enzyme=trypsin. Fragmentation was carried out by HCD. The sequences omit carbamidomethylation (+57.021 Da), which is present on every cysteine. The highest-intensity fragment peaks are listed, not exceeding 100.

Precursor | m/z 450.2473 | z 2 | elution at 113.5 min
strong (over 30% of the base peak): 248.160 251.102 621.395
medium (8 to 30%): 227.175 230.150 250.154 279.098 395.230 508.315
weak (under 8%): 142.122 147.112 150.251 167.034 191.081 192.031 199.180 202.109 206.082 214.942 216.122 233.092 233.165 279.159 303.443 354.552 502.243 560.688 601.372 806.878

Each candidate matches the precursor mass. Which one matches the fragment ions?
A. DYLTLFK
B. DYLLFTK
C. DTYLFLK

Answer: B (DYLLFTK).

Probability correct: 99%
Ion assignments:
a2: 251.102
y2: 248.160
y5: 621.395
y3: 395.230
y4: 508.315
int. LL: 227.175
y2-H2O: 230.150
b2: 279.098
y1: 147.112
int. LL-CO: 199.180